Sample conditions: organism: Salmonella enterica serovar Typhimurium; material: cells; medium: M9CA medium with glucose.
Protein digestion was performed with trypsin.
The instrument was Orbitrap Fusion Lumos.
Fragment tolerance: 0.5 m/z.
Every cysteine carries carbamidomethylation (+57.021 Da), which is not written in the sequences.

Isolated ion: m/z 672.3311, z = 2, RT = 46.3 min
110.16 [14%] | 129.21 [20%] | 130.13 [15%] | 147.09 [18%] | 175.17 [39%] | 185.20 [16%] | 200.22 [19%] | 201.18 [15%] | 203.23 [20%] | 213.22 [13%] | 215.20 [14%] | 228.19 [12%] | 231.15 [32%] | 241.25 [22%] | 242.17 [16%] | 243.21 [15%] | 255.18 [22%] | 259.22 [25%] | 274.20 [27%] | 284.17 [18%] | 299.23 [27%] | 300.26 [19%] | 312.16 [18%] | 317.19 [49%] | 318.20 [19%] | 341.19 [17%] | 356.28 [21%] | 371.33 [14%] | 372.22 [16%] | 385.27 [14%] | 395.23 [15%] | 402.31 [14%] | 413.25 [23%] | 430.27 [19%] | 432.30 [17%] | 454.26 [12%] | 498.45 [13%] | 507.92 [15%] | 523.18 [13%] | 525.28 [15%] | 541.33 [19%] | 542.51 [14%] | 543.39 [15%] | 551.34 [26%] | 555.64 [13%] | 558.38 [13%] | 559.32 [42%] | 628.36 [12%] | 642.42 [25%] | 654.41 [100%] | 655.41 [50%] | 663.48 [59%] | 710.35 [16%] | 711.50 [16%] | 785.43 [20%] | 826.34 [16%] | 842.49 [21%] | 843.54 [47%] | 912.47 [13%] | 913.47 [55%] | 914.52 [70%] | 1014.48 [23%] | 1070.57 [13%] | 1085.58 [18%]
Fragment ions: 432.30 [y4] | 843.54 [y9] | 914.52 [y10 +A] | 203.23 [b2 +DS] | 317.19 [b3 +N] | 430.27 [b4 +I] | 558.38 [b6 +AG] | 912.47 [b10] | 559.32 [y6-NH3] | 185.20 [b2-H2O] | 299.23 [b3-H2O] | 413.25 [b4-NH3] | 541.33 [b6-NH3] | 654.41 [b7-NH3] | 402.31 [a4] | 175.17 [y1 or a2] | 663.48 [precursor-H2O^2] | 655.41 [b7-NH3 M+1]
ID: DSNIAGIPGSAAN[+0.9840]R
Match confidence: 90%
Close rivals: none close
Elemental formula: C54H90N18O22
Mass error: -0.0 ppm
Share of listed intensity explained: 43%
Backbone bonds with an ion: 6 of 13
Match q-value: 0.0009
Residues whose order the peaks leave open: D1-S2, I7-S10, A11-R14